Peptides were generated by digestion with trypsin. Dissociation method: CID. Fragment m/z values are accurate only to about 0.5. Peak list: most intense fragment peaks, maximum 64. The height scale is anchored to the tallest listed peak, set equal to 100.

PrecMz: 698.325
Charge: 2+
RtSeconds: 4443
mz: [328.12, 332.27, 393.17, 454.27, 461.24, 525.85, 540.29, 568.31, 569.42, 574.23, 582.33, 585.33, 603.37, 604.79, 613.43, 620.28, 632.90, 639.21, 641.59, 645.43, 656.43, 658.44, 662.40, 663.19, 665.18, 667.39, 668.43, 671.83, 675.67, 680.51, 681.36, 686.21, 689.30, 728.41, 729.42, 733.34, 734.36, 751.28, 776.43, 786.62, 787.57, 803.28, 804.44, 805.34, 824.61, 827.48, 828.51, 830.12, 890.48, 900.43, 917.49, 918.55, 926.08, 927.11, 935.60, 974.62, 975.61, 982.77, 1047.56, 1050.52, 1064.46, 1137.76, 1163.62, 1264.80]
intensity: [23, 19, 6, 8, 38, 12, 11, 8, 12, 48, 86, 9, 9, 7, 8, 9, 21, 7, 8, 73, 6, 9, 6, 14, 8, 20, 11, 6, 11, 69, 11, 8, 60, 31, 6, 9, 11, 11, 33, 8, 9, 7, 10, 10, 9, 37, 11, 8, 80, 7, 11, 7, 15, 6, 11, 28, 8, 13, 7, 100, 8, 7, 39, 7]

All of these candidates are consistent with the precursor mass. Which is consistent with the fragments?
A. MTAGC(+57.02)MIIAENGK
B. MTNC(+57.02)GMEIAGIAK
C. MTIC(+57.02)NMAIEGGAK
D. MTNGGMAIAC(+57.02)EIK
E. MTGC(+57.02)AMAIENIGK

C, sequence MTIC(+57.02)NMAIEGGAK.

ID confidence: 99%
Peak labels:
| m/z | ion |
|---|---|
| 328.12 | b3-H2O |
| 332.27 | y4 |
| 461.24 | y5 |
| 525.85 | y10++ |
| 574.23 | y6 |
| 582.33 | y11++ |
| 603.37 | b5-NH3 |
| 620.28 | b5 |
| 632.90 | y12++ |
| 645.43 | y7 |
| 689.30 | prec-H2O++ |
| 733.34 | b6-H2O |
| 734.36 | b6-NH3 |
| 751.28 | b6 |
| 776.43 | y8 |
| 804.44 | b7-H2O |
| 890.48 | y9 |
| 917.49 | b8-H2O |
| 935.60 | b8 |
| 1047.56 | b9-NH3 |
| 1050.52 | y10 |
| 1064.46 | b9 |
| 1163.62 | y11 |